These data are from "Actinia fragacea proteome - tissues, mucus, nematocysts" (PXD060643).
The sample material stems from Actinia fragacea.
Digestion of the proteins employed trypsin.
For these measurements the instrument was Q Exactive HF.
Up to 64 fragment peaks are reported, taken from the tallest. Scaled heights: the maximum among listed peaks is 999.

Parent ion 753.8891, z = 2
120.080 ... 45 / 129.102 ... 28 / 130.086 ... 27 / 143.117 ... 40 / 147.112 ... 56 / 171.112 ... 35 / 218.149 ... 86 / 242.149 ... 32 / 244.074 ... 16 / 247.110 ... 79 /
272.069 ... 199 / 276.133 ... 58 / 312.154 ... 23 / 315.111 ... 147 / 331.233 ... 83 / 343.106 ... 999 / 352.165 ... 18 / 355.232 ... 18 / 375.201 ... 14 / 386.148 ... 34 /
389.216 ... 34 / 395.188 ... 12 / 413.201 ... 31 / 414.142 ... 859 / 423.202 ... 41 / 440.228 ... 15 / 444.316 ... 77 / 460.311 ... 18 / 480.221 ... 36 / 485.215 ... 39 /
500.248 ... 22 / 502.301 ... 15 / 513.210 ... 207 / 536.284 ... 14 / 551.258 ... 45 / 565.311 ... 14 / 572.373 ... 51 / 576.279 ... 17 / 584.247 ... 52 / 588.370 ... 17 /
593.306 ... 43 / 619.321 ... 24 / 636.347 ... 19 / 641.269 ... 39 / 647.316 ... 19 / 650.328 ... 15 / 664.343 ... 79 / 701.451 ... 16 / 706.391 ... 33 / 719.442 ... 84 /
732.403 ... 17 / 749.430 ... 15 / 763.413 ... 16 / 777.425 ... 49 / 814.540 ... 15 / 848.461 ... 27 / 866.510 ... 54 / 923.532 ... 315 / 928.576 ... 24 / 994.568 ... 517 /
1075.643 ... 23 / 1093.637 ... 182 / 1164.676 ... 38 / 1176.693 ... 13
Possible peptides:
1. C[Pyro-carbamidomethyl]GAAAVAGFFQILAK (70%)
2. anything else (30%)
Interpreted peaks:
120.080 ... 45 [immonium F] / 129.102 ... 28 [y1-18] / 130.086 ... 27 [y1-17] / 143.117 ... 40 [int. AV-28] / 147.112 ... 56 [y1] / 171.112 ... 35 [int. AV] / 218.149 ... 86 [y2] / 242.149 ... 32 [int. QI] / 244.074 ... 16 [a3] / 247.110 ... 79 [?] /
272.069 ... 199 [b3] / 276.133 ... 58 [int. FQ] / 312.154 ... 23 [?] / 315.111 ... 147 [a4] / 331.233 ... 83 [y3] / 343.106 ... 999 [b4] / 352.165 ... 18 [int. GFF] / 355.232 ... 18 [int. QIL] / 375.201 ... 14 [int. VAGF] / 386.148 ... 34 [a5] /
389.216 ... 34 [int. FQI] / 395.188 ... 12 [?] / 413.201 ... 31 [?] / 414.142 ... 859 [b5] / 423.202 ... 41 [int. FFQ] / 440.228 ... 15 [?] / 444.316 ... 77 [y4] / 460.311 ... 18 [?] / 480.221 ... 36 [int. GFFQ] / 485.215 ... 39 [a6] /
500.248 ... 22 [?] / 502.301 ... 15 [int. FQIL] / 513.210 ... 207 [b6] / 536.284 ... 14 [int. FFQI] / 551.258 ... 45 [?] / 565.311 ... 14 [?] / 572.373 ... 51 [y5] / 576.279 ... 17 [?] / 584.247 ... 52 [b7] / 588.370 ... 17 [?] /
593.306 ... 43 [?] / 619.321 ... 24 [?] / 636.347 ... 19 [?] / 641.269 ... 39 [b8] / 647.316 ... 19 [?] / 650.328 ... 15 [?] / 664.343 ... 79 [?] / 701.451 ... 16 [?] / 706.391 ... 33 [?] / 719.442 ... 84 [y6] /
732.403 ... 17 [?] / 749.430 ... 15 [?] / 763.413 ... 16 [?] / 777.425 ... 49 [?] / 814.540 ... 15 [?] / 848.461 ... 27 [?] / 866.510 ... 54 [y7] / 923.532 ... 315 [y8] / 928.576 ... 24 [?] / 994.568 ... 517 [y9] /
1075.643 ... 23 [?] / 1093.637 ... 182 [y10] / 1164.676 ... 38 [y11] / 1176.693 ... 13 [?]